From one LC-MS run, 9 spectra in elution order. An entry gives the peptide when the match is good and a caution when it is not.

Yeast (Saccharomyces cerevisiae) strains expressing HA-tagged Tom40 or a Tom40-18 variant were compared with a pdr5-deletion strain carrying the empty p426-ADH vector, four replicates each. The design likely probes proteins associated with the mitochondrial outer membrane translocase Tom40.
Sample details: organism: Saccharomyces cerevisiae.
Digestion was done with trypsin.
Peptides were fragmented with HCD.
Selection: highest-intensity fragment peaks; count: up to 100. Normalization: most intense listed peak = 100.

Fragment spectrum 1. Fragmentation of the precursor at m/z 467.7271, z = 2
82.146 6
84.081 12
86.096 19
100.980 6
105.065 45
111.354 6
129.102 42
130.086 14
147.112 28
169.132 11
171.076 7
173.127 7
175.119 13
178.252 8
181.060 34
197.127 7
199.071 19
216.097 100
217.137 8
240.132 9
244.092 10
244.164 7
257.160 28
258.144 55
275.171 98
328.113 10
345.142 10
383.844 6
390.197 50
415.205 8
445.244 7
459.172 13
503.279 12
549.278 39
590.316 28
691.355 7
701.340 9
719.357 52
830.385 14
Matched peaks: y(1) = 147.11, y(2) = 275.17, y(3) = 390.20, y(4) = 503.28, y(5) = 590.32, y(6) = 719.36, b(2) = 216.10, b(3) = 345.14, y(1)-H2O = 129.10, y(1)-NH3 = 130.09, y(2)-H2O = 257.16, y(2)-NH3 = 258.14, y(6)-H2O = 701.34, y(7)-NH3 = 830.39, y(7)-H2O²⁺ = 415.21, b(2)-NH3 = 199.07, b(3)-NH3 = 328.11, N(+0.98)Q internal = 244.09, K-NH3 immonium = 84.08, L/I immonium = 86.10
Top candidate: SQESIN(+0.98)QK
Match probability: 0.99
Other contenders: none
Precursor mass error: -0.7 ppm; Backbone bonds with an ion: 6 of 7; Residues whose order the peaks leave open: S1-Q2

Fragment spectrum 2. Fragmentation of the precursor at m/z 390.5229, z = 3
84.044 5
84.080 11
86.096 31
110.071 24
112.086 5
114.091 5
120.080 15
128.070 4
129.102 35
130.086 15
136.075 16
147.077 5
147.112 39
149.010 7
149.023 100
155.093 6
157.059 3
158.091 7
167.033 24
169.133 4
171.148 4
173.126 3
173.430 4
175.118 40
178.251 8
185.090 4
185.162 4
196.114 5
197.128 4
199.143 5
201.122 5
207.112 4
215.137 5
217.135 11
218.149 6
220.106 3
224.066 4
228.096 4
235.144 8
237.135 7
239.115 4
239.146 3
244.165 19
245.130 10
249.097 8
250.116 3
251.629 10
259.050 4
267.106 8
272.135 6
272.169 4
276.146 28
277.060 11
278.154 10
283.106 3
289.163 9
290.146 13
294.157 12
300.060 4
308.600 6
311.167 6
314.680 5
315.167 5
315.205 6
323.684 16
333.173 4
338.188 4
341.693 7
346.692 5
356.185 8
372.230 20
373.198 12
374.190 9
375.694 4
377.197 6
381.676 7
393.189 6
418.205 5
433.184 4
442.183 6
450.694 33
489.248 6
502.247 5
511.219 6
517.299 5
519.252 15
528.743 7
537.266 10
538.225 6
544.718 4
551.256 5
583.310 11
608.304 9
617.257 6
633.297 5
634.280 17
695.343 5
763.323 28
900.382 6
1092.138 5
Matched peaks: y(1) = 175.12, y(2) = 290.15, y(3) = 418.21, y(4) = 519.25, y(5) = 634.28, y(6) = 763.32, y(7) = 900.38, y(7)²⁺ = 450.69, y(9)²⁺ = 528.74, y(1)-NH3 = 158.09, y(2)-H2O = 272.14, y(5)-NH3 = 617.26, y(7)-NH3²⁺ = 442.18, b(6)-H2O = 633.30, GVH internal = 294.16, E-H2O immonium = 84.04, L/I immonium = 86.10, H immonium = 110.07, R-NH3 immonium = 112.09
Top candidate: LGVHEDTQN(+0.98)R
Match probability: 0.85
Other contenders: LGVHEDTQ(+0.98)NR (confidence 0.15)
Too few site-determining ions to place the modification firmly.
Precursor mass error: -0.3 ppm; Backbone bonds with an ion: 8 of 9; Residues whose order the peaks leave open: G2-V3

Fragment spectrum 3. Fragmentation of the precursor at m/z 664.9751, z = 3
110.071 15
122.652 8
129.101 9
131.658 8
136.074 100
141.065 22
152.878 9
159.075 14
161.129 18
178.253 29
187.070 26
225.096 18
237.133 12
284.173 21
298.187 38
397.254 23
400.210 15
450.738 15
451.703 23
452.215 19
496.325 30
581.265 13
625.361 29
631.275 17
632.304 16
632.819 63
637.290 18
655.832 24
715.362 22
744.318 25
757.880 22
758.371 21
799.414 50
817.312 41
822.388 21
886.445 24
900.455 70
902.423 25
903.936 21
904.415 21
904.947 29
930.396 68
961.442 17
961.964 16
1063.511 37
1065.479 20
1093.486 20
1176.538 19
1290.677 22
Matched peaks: none
Top candidate: no peptide assigned

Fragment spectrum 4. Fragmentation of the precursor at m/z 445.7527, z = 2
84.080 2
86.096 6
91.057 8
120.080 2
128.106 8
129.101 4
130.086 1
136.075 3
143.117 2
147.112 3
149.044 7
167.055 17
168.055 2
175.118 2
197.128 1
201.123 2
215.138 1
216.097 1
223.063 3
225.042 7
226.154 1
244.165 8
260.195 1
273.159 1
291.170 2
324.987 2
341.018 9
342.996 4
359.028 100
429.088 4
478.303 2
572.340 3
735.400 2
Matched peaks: y(1) = 147.11, y(2) = 244.17, y(5) = 572.34, y(6) = 735.40, y(1)-H2O = 129.10, y(1)-NH3 = 130.09, y(2)-H2O = 226.15, a(1) = 128.11, a(2) = 291.17, K-NH3 immonium = 84.08, L/I immonium = 86.10, Y immonium = 136.08
Top candidate: (+42.01)-LYNTLPK
Match probability: 0.75
Other contenders: none

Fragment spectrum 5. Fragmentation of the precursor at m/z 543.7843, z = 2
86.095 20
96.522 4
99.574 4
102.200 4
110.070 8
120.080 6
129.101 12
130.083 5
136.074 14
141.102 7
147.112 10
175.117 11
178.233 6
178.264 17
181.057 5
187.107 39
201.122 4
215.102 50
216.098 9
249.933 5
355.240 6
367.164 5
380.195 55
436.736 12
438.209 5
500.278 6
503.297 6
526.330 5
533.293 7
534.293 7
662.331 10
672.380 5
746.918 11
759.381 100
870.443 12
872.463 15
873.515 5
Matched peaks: y(1) = 175.12, y(4) = 533.29, y(5) = 662.33, y(6) = 759.38, y(6)²⁺ = 380.20, y(7) = 872.46, y(7)²⁺ = 436.74, b(2) = 215.10, a(2) = 187.11, L/I immonium = 86.10
Top candidate: DVLPEC[+71.0371]IAR
Match probability: 0.85
Other contenders: none

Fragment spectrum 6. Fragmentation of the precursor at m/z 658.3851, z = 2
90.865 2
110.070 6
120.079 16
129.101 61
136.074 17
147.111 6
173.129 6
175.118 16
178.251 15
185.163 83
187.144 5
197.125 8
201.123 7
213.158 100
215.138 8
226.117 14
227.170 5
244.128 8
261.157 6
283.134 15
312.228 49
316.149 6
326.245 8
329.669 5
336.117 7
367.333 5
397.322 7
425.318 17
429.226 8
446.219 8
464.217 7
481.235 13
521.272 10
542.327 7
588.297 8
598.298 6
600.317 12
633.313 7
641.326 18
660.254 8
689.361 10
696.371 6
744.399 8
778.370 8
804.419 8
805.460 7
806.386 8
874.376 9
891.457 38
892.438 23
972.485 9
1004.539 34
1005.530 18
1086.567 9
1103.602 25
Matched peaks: y(1) = 147.11, y(2) = 261.16, y(4) = 481.24, y(7) = 778.37, y(8) = 891.46, y(9) = 1004.54, y(10) = 1103.60, b(2) = 213.16, b(3) = 312.23, b(4) = 425.32, y(1)-H2O = 129.10, y(2)-NH3 = 244.13, y(4)-NH3 = 464.22, y(10)-NH3 = 1086.57, a(2) = 185.16, IVI internal = 326.25, Y immonium = 136.07
Top candidate: VIVILT(-18.01)DVYGNK
Match probability: 0.55
Other contenders: VIVILTD(-18.01)VYGNK (confidence 0.30)
Too few site-determining ions to place the modification firmly.

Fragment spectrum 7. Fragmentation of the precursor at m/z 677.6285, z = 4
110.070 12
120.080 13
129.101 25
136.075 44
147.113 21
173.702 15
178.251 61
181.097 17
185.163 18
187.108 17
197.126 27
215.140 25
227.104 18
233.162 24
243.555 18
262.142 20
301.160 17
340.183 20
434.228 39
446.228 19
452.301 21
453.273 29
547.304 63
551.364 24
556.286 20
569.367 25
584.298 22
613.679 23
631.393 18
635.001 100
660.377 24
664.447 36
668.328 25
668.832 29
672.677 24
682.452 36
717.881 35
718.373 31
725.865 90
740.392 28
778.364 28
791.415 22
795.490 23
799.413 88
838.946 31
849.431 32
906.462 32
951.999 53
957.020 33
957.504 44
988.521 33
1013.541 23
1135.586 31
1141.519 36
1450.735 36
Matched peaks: y(1) = 147.11, y(2) = 262.14, y(4) = 434.23, y(5) = 547.30, y(9) = 988.52, y(10) = 1135.59, y(13)²⁺ = 717.88, y(14)²⁺ = 799.41, y(16)²⁺ = 906.46, y(18)²⁺ = 1013.54, b(5) = 569.37, b(6) = 682.45, y(1)-H2O = 129.10, b(3)-NH3 = 340.18, b(4)-NH3 = 453.27, b(5)-H2O = 551.36, b(6)-H2O = 664.45, F immonium = 120.08, Y immonium = 136.08
Top candidate: EKVIVILTDVYGNKFN(+0.98)NVLLTADK
Match probability: 0.50
Other contenders: EKVIVILTDVYGNKFNN(+0.98)VLLTADK (confidence 0.35)
Too few site-determining ions to place the modification firmly.

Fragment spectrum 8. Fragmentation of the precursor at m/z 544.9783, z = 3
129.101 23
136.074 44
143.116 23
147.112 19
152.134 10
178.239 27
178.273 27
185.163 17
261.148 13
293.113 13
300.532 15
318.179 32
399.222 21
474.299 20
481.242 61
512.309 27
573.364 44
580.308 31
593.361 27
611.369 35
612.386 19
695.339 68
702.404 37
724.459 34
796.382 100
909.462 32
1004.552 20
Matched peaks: y(1) = 147.11, y(3) = 318.18, y(4) = 481.24, y(5) = 580.31, y(6) = 695.34, y(7) = 796.38, y(8) = 909.46, b(3) = 399.22, b(4) = 512.31, b(5) = 611.37, b(6) = 724.46, y(1)-H2O = 129.10, y(9)-H2O = 1004.55, b(5)-H2O = 593.36, Y immonium = 136.07
Top candidate: (+42.01)-EKVIVILTDVYGNK
Match probability: 0.70
Other contenders: EK(+42.01)VIVILTDVYGNK (confidence 0.10)
Too few site-determining ions to place the modification firmly.

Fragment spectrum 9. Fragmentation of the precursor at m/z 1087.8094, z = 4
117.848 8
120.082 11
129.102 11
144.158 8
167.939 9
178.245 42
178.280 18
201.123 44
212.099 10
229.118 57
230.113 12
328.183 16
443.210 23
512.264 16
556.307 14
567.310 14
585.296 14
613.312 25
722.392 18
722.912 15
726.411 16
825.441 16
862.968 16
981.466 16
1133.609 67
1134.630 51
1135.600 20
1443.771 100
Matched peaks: y(9) = 1133.61, y(9)²⁺ = 567.31, y(12) = 1443.77, y(12)²⁺ = 722.39, b(2) = 229.12, b(3) = 328.18, b(4) = 443.21, b(6) = 613.31, y(1)-H2O = 129.10, y(15)-NH3²⁺ = 862.97, a(2) = 201.12, TQ internal = 230.11
Top candidate: DLVDLGIWDEGM(+15.99)KQYLITQN(+0.98)GSIQGLPNVPQELKDLYK
Match probability: 0.30
Other contenders: DLVDLGIWDEGM(+15.99)KQYLITQNGSIQGLPNVPQELKDLYK with an M+1 precursor (confidence 0.20)
The 1 Da shift has two readings: isotope or deamidation.